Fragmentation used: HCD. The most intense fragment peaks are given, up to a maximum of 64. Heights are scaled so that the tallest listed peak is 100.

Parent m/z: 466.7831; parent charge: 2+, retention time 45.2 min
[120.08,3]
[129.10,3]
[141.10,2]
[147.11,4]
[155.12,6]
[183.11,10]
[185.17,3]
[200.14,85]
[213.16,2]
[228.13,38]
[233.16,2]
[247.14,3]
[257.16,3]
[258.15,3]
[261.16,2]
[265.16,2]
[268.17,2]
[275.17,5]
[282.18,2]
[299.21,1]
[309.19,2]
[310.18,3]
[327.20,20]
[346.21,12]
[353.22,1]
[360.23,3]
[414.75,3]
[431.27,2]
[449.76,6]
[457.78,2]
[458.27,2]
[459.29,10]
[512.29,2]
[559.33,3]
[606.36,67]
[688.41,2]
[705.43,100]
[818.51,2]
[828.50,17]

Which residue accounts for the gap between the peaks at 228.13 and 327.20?
Between the peaks lies a gap of 99.07, matching valine (V), for which the residue mass is 99.07.

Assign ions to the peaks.
147.11 y1; 275.17 y2; 346.21 y3; 459.29 y4; 606.36 y5; 705.43 y6; 353.22 y6^2; 818.51 y7; 228.13 b2; 327.20 b3; 129.10 y1-18; 257.16 y2-18; 258.15 y2-17; 688.41 y6-17; 309.19 b3-18; 310.18 b3-17; 200.14 a2; 299.21 a3; 457.78 prec-18^2; 458.27 prec-17^2; 185.17 int LV-28; 213.16 int LV; 233.16 int FL-28; 247.14 int VF; 261.16 int FL; 360.23 int LVF; 431.27 int VFLA; 120.08 immonium F

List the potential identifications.
* NLVFLAQK (firm)

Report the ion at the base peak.
It is y6 at m/z 705.43: the last 6 residues (VFLAQK), charge 1+.

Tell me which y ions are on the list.
y1, y2, y3, y4, y5, y6 and y7.

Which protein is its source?
Signal transducer and activator of transcription 5A (STAT5A, P42229), residues 529 to 536; the same sequence is also encoded elsewhere (other genes: 1).